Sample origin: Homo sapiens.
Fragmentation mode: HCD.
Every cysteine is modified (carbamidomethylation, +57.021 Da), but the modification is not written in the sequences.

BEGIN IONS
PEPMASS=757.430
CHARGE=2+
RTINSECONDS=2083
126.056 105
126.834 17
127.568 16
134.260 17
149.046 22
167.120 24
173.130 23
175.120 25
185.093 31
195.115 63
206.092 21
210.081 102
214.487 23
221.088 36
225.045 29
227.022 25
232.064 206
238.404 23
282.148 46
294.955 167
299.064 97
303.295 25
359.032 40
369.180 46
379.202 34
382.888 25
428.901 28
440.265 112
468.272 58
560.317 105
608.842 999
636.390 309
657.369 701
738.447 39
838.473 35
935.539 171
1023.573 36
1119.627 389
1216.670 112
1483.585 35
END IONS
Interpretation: SLPPPSPTTPVPAPR
ID confidence: firm, 99%
Formula: C69H112N18O20; Theoretical neutral mass: 1512.8300 Da; Share of listed intensity explained: 72%; Source protein: Docking protein 2 (DOK2, O60496); Position in protein: 277-291; Protein's organism: Homo sapiens; Observed mass: 1512.845 Da; Residues the ladder does not order: S1-L2, P5-S6, P7-T9, P10-V11, P12-P14
Interpreted peaks:
- 175.120: y1
- 440.265: y4
- 636.390: y6
- 935.539: y9
- 468.272: y9^2
- 1119.627: y11
- 560.317: y11^2
- 1216.670: y12
- 608.842: y12^2
- 657.369: y13^2
- 173.130: a2
- 167.120: PP-CO internal
- 185.093: PS internal
- 195.115: PP internal
- 282.148: PPS internal
- 379.202: PPPS internal